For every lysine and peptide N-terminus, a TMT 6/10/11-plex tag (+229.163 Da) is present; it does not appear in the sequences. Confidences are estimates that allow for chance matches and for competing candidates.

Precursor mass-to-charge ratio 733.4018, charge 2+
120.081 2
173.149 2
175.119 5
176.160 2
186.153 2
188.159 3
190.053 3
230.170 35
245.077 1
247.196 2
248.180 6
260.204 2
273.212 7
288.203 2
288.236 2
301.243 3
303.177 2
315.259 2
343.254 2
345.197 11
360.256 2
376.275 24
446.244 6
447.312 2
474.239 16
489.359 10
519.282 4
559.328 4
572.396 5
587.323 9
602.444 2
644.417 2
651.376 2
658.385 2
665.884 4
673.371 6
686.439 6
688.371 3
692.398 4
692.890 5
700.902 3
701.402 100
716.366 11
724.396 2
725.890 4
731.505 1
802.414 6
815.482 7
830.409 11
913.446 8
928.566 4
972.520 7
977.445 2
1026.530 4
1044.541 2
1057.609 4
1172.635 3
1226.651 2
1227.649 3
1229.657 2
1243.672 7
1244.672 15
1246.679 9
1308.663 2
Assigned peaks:
ion	m/z
y1	376.275
y2	489.359
b1	345.197
b2	474.239
b3	587.323
b4	716.366
b5	830.409
b6	977.445
y3-CH4SO	572.396
y4-CH4SO	686.439
y5-CH4SO	815.482
y6-CH4SO	928.566
y7-CH4SO	1057.609
b6-CH4SO	913.446
b7-CH4SO	1026.530
a2	446.244
a3	559.328
a4	688.371
a5	802.414
precursor-CH4SO++	701.402
precursor-H2O++	724.396
intact tag	230.170
Leading candidate: DEIENM(+15.99)IK
Est. probability: 99%
Modifications: oxidation on M6
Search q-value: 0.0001
Source protein: Heat shock 70 kDa protein cognate 5 (Hsc70-5, P29845)
Protein positions: 556-563
Measured neutral mass: 1464.789 Da
Order not shown by the fragments: none

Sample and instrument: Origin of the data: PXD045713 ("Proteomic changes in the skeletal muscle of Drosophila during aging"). The sample comes from Drosophila melanogaster. Sample conditions: run type: fraction series; strain: w1118; material: thorax (skeletal muscle), male; mixed conditions: age 1 week and 8 weeks; fraction: 6. Enzyme used for proteolysis: trypsin. MS instrument: Orbitrap Fusion | fragmentation: HCD.